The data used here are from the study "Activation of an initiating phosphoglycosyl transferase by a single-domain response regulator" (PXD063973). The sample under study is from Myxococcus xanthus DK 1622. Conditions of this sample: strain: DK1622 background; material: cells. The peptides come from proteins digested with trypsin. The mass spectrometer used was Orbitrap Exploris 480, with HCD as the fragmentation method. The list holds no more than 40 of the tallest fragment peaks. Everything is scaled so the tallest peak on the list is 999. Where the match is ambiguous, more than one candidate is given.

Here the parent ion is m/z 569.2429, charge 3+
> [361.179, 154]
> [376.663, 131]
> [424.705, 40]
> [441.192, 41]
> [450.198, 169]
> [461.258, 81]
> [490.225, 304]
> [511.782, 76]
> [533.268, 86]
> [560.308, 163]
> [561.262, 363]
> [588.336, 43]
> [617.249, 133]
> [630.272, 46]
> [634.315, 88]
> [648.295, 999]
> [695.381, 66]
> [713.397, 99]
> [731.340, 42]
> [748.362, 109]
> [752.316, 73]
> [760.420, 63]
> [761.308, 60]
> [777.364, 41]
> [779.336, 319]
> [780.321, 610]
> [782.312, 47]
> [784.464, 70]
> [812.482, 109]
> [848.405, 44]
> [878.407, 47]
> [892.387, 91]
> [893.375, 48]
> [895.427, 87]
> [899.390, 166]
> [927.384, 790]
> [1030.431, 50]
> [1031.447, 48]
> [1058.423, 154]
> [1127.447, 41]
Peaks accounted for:
  361.18 y3
  490.23 y4
  561.26 y5
  617.25 b5
  648.30 y6
  752.32 a6
  779.34 y7
  780.32 b6
  899.39 a7
  927.38 b7
  1030.43 a8
  1058.42 b8
  1127.45 b9-H2O
ID: DTERDYFMSAEDAR (confidence 99%)
Calculated monoisotopic mass: 1704.7050 Da | Precursor error: +1.1 ppm | Bond coverage: 7 of 13 | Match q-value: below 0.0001 | Protein match: ATP-dependent Clp protease proteolytic subunit 2 (clpP2, O30612) | Protein positions: 167-180 | Species: Myxococcus xanthus